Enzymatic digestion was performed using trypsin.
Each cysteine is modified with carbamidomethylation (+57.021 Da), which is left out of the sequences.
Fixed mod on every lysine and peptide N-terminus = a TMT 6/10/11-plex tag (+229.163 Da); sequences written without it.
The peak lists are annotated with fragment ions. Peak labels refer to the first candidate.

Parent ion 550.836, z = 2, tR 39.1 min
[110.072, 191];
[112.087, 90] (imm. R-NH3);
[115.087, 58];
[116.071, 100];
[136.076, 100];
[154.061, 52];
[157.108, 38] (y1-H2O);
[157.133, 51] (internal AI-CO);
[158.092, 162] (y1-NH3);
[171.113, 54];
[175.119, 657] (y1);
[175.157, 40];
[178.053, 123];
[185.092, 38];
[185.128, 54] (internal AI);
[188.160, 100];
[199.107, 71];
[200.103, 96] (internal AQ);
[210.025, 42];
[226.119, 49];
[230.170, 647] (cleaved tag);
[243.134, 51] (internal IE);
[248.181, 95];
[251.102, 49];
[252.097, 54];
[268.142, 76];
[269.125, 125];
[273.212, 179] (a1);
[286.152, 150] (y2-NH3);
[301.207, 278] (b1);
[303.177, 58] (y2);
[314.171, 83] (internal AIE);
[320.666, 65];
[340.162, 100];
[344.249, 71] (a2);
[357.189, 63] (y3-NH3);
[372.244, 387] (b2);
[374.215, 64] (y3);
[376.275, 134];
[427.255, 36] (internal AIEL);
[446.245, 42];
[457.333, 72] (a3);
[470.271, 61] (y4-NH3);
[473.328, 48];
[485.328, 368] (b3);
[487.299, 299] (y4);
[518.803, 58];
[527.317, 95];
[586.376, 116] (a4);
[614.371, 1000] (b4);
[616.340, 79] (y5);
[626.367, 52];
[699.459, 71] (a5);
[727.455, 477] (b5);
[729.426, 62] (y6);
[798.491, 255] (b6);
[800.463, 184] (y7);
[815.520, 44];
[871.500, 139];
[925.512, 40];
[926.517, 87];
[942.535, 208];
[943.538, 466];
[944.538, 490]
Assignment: AAIELAQR
Certainty: 99%
Mods: only the fixed ones
Theoretical neutral mass: 1099.6552 Da
Intensity explained: 64%
Cleavages seen: 7 of 7
Observed mass: 1099.657 Da